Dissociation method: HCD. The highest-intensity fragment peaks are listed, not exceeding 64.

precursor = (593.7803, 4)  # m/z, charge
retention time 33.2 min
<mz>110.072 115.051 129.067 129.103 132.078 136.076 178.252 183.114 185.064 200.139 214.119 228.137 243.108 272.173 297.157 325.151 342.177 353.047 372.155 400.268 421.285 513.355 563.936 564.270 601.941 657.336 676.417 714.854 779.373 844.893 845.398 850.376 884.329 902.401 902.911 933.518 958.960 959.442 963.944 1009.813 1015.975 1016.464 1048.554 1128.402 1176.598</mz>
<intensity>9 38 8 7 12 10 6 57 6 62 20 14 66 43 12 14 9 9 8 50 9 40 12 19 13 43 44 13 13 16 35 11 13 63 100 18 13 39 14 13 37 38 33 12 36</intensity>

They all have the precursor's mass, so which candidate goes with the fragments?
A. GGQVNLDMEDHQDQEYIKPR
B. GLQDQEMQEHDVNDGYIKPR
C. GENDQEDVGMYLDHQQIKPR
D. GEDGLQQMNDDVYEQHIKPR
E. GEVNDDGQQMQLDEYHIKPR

Candidate A.

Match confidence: firm, 99%
Peak labels: y(2) +PR (272.173), y(3) +K (400.268), y(4) +I (513.355), y(5) +Y (676.417), y(7) +QE (933.518), y(8) +D (1048.554), y(9) +Q (1176.598), y(10) 2+ +H (657.336), y(11) 2+ +D (714.854), y(12) 2+ +E (779.373), y(13) 2+ +M (844.893), y(14) 2+ +D (902.401), y(14) 3+ (601.941), y(15) 2+ +L (958.960), y(16) 2+ +N (1015.975), b(2) +GG (115.051), b(3) +Q (243.108), b(4) +V (342.177), b(4)-NH3 (325.151), internal QV-CO (200.139), internal VN (214.119), internal QV (228.137), internal QDQ (372.155), imm. H (110.072), imm. Y (136.076)